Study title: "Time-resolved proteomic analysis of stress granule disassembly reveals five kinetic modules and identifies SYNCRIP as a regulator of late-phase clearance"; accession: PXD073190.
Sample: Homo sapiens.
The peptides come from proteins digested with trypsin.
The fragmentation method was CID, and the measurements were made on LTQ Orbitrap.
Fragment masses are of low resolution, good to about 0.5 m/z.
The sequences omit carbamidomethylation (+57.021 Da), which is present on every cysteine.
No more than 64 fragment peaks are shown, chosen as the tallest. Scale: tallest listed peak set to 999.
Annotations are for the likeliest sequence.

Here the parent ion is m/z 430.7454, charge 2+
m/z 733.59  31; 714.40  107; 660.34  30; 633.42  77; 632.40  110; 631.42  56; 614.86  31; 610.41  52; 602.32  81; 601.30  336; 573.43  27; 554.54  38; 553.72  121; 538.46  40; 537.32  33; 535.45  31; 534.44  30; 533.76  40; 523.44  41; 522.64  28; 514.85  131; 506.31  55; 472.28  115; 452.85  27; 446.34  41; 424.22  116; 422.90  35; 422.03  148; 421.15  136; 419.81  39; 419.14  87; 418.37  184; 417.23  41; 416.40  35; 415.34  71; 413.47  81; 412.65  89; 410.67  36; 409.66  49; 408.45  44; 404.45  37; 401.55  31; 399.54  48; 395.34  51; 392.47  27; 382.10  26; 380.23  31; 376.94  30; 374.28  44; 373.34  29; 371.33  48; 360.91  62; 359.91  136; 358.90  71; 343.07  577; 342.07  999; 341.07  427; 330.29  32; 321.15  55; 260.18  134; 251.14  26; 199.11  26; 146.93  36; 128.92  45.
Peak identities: {"260.18": "y2", "415.34": "b3", "422.03": "p-18(2+)", "446.34": "y4", "601.30": "b5", "714.40": "b6"}
Peptide: EERVSLK
Estimated confidence: 60%
Competing matches: another sequence or form, probability 40%
Neutral mass: 859.476 Da